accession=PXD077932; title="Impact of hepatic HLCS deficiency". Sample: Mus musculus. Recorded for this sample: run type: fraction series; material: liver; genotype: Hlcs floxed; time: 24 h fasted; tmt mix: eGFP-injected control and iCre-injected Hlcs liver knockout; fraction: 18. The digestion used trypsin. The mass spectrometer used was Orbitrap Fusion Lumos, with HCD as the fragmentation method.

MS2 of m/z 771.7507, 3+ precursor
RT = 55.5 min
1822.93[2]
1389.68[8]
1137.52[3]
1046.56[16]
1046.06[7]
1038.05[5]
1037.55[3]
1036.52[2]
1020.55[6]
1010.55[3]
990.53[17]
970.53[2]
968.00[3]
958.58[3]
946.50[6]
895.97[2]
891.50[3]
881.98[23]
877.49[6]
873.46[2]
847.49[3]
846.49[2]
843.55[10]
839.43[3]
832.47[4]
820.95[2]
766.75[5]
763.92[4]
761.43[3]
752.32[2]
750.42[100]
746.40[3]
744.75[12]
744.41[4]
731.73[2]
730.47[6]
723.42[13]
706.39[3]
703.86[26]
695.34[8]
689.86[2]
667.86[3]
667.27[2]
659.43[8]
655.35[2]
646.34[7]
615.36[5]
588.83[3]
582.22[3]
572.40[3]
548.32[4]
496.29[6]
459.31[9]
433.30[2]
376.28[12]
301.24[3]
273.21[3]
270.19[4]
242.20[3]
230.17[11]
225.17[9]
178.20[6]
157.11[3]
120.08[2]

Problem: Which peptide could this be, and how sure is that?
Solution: RLPELNPAERDDLASIM(ox)K(tmt)
Confidence: almost certain

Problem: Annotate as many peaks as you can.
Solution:
- 230.17: cleaved tag
- 242.20: a2
- 270.19: b2
- 376.28: y1
- 459.31: y2-CH4SO
- 496.29: b4
- 572.40: y3-CH4SO
- 588.83: b10 2+
- 646.34: b11 2+
- 659.43: y4-CH4SO
- 695.34: b12-NH3 2+
- 703.86: b12 2+
- 706.39: b6-NH3
- 723.42: b6
- 730.47: y5-CH4SO
- 750.42: parent-CH4SO 3+
- 839.43: b15 2+
- 843.55: y6-CH4SO
- 891.50: b8
- 895.97: b16 2+
- 958.58: y7-CH4SO
- 1020.55: b9
- 1389.68: b12-NH3